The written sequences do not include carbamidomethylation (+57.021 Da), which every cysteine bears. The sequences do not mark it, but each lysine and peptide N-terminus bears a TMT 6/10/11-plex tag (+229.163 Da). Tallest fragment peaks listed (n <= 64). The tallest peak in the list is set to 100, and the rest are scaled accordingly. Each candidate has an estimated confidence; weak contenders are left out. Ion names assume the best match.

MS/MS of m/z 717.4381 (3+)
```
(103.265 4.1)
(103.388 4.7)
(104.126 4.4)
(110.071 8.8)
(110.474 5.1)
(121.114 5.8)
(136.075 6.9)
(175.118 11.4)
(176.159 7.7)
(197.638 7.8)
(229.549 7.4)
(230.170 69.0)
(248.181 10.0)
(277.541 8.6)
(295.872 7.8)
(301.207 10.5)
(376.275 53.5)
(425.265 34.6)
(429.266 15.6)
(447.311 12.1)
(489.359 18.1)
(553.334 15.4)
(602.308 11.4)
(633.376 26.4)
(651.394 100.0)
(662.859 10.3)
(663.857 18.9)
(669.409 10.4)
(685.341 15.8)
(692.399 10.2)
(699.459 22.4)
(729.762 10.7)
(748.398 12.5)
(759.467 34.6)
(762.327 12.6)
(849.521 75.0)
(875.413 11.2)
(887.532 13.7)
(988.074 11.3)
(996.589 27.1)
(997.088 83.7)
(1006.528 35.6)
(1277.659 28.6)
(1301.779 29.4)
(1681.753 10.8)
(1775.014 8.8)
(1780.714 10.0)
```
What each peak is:
y1 +K: 376.275
y2 +A: 447.311
y4 +GE: 633.376
y5 +D: 748.398
y6(2+) +K: 553.334
y8 +PV: 1301.779
y8(2+): 651.394
y10(2+) +KD: 887.532
b3 +FKD: 849.521
b3(2+): 425.265
b7(2+): 759.467
b10 +GEA: 1775.014
int KDPV: 669.409
whole tag: 230.170
Ranked matches:
1) FKDPVKDGEAK, very high, 99%
Molecular formula: C87[13C]16H168N18[15N]4O26
Precursor mass error: +0.3 ppm
Intensity explained: 51%
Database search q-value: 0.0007
Observed mass: 2149.292 Da
Residues whose order the peaks leave open: K2-D3, P4-V5, G8-E9

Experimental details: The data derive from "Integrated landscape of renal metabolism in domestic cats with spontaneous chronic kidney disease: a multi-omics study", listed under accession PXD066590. This one is from Felis catus. Sample details: material: kidney cortex. Proteins were proteolysed with trypsin. The spectra were recorded on Orbitrap Fusion Lumos.